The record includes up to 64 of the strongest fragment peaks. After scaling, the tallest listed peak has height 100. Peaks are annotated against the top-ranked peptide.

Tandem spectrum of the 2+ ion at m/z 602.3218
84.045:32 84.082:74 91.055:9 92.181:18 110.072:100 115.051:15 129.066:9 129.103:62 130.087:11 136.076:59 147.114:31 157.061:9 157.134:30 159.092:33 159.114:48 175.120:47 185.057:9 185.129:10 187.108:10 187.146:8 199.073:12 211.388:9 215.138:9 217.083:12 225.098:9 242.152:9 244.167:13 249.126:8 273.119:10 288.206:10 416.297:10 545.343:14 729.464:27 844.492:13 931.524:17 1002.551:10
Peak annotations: 175.120 is y(1)+ +R, 288.206 is y(2)+ +L, 416.297 is y(3)+ +K, 545.343 is y(4)+ +E, 729.464 is y(6)+ +AL, 844.492 is y(7)+ +D, 931.524 is y(8)+ +S, 1002.551 is y(9)+ +A, 273.119 is b(3)+ +SNA, 185.057 is b(2)-NH3+, 84.045 is imm E-H2O, 84.082 is imm K-NH3
First choice: SNASDALEKLR
Match probability: 0.99
Modified residues: none | Formula: C49H86N16O19 | Calculated monoisotopic mass: 1202.6255 Da | Error: +2.9 ppm | Cleavages seen: 8 of 10 | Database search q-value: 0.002 | Source protein: Heat shock protein 75 kDa, mitochondrial (TRAP1, Q12931) | Location: 118-128 | Peptide ends: one end was not made by the enzyme | Order not fixed by the main ion series: S1-N2, A6-L7

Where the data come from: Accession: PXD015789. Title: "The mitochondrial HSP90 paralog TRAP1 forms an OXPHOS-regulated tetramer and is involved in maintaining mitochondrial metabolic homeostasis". Sample species: Homo sapiens. Recorded for this sample: strain: HEK293T; material: mitochondrial lysate pull-down; treatment: bait: TRAP1 E115A/R402A (low ATPase). The sample was digested using trypsin. How were the spectra acquired? On Q Exactive, using HCD.